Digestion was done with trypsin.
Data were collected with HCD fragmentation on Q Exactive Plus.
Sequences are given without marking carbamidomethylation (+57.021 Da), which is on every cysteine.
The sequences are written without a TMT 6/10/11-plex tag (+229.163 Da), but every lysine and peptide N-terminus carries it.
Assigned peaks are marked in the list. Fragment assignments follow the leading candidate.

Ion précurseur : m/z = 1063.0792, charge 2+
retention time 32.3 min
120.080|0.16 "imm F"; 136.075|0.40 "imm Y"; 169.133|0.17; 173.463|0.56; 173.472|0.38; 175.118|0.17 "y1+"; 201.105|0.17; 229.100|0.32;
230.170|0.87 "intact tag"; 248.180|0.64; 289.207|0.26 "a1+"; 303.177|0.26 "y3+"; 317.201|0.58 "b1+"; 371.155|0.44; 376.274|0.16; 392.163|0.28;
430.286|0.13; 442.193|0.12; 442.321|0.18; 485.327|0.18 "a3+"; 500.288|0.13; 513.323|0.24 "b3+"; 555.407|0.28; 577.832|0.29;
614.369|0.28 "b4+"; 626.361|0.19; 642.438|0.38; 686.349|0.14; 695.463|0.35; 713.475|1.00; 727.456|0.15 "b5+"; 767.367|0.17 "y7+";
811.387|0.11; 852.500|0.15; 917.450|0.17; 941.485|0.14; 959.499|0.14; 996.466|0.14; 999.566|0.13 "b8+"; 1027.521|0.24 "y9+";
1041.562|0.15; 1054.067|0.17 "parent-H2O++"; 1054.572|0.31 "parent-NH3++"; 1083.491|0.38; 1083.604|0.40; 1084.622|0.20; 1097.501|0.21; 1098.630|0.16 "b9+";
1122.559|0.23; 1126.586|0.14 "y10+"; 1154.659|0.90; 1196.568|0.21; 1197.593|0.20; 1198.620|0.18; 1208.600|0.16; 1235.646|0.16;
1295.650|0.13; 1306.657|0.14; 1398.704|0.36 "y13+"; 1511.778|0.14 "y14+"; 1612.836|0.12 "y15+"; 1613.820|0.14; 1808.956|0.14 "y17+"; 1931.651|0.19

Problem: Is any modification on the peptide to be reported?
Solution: Modifications to report: none.

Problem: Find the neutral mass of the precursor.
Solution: It is 2124.144 Da, since (m/z − 1.00728) × 2 gives that value.

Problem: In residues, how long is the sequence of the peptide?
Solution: A total of 18 residues.

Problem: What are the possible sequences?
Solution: SPVTLSNAVFIATYEGAR
Certainty: 0.99

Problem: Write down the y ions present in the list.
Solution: y1, y3, y7, y9, y10, y13, y14, y15 and y17.